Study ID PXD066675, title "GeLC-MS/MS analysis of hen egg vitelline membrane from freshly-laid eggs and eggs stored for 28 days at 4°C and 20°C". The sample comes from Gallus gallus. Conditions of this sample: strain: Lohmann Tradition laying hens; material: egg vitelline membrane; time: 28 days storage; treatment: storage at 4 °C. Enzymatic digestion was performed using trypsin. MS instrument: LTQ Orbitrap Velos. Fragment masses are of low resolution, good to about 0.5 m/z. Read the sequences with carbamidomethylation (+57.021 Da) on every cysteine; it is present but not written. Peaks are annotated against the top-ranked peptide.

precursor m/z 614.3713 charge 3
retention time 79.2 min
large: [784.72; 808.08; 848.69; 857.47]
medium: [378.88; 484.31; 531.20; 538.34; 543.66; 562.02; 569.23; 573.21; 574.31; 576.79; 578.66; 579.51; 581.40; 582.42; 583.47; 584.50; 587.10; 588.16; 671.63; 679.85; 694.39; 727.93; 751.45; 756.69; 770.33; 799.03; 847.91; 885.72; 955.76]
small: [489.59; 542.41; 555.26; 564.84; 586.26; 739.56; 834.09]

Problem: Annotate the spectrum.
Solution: 756.69 is y6; 378.88 is y6++; 885.72 is y7 +E; 574.31 is y9++ +YV; 679.85 is y11++ +PI; 581.40 is b5; 694.39 is b6 +I; 857.47 is b7 +Y; 847.91 is b14++; 739.56 is y6-NH3; 543.66 is b9++ or y13+++; 727.93 is b12++ or y12-H2O++

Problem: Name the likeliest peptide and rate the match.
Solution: VLRDPIYVEVRLLQK
P(correct): 0.99
Also possible: none

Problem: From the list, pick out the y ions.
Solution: y6, y7, y9 and y11.

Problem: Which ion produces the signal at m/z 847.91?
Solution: The peak at m/z 847.91 is assigned to b14++, which represents the first 14 residues (VLRDPIYVEVRLLQ), charge 2+.

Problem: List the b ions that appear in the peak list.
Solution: b5, b6, b7 and b14.